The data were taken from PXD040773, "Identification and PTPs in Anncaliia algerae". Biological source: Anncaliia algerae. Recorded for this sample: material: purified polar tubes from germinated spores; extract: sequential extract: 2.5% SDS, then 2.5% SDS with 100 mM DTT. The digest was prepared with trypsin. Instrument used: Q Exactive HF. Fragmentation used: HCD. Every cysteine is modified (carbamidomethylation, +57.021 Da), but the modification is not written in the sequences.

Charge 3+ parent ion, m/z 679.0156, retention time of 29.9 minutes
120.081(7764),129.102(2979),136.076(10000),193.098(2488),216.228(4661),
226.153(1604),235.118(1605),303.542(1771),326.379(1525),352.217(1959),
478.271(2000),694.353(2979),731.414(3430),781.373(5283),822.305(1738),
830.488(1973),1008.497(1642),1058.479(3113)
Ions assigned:
y4+: 478.271
y6+ +SE: 694.353
y7+ +S: 781.373
y10+ +GGY: 1058.479
b7+: 731.414
b8+ +V: 830.488
y1-H2O+: 129.102
internal-PH: 235.118
imm F: 120.081
imm Y: 136.076
Candidate peptides:
- LGIPHNVVFGGYSSESLMK - strong, 90%
Mods: none; Bonds covered: 6 of 18; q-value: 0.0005; Source protein: acetate--CoA ligase (H312_00033, A0A059F595); Position in protein: 30-48; Neutral mass: 2034.025 Da